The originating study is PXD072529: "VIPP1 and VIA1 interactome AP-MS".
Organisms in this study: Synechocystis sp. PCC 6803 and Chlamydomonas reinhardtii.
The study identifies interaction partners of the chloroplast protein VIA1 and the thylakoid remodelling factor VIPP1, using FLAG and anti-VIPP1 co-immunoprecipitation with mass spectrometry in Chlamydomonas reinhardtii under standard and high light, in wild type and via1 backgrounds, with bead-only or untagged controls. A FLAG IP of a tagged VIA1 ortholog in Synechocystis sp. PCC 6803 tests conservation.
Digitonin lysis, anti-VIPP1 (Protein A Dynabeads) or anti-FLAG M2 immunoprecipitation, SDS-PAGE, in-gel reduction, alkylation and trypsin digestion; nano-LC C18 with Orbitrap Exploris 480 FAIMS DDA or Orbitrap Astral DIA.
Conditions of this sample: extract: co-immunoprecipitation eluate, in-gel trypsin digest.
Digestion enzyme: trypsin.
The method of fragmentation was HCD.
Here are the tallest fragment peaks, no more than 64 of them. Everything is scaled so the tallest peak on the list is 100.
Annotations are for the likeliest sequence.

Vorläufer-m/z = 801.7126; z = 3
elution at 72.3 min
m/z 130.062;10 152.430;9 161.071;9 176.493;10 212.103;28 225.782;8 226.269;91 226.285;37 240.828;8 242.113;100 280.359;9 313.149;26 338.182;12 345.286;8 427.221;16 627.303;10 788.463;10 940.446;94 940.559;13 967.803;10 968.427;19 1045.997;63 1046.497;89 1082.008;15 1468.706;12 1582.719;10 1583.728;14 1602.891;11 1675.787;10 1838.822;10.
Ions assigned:
m/z 212.103: int(PN)
m/z 242.113: b2
m/z 313.149: b3
m/z 338.182: y2
m/z 940.446: y15++
m/z 968.427: y7
m/z 1045.997: y17++
m/z 1046.497: y17++ isotope
m/z 1582.719: y12
m/z 1583.728: y12 isotope
Peptide candidates:
  [+42.0106]-AQAPNPTVDELEKKEEDEYR (90%)
Precursor error: -3.2 ppm | Share of listed intensity explained: 59% | Measured neutral mass: 2402.116 Da | Residues whose order the peaks leave open: A1-Q2, P4-N5, P6-V8, D9-K13, K14-E18, Y19-R20